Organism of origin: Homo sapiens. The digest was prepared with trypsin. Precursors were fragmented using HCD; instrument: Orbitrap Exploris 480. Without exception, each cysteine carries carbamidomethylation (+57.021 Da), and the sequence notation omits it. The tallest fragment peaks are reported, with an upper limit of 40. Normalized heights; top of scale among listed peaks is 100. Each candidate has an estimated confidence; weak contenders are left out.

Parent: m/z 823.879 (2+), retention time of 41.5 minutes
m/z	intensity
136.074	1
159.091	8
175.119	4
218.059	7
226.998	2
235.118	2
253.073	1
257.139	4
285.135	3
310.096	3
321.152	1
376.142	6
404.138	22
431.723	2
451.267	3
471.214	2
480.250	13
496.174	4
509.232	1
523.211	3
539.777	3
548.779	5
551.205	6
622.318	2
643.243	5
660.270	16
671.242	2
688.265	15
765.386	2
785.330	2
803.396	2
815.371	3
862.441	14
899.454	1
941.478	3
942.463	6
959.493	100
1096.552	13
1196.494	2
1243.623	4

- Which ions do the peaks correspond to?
  175.119  y1
451.267  y3
765.386  y6
862.441  y7
431.723  y7++
959.493  y8
480.250  y8++
1096.552  y9
548.779  y9++
1243.623  y10
622.318  y10++
218.059  b2
404.138  b3
551.205  b4
688.265  b5
1196.494  b10
321.152  y2-NH3
941.478  y8-H2O
942.463  y8-NH3
539.777  y9-H2O++
376.142  a3
523.211  a4
660.270  a5
815.371  p-NH3++
235.118  int. HP
257.139  int. FH-CO
285.135  int. FH
471.214  int. WFH
509.232  int. PPANE
136.074  immonium Y
159.091  immonium W

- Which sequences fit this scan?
  * CGWFHPPANEIYR (prob. 99%)

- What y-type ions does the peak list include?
  y1, y3, y6, y7, y8, y9 and y10.

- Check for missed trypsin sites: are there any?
  None.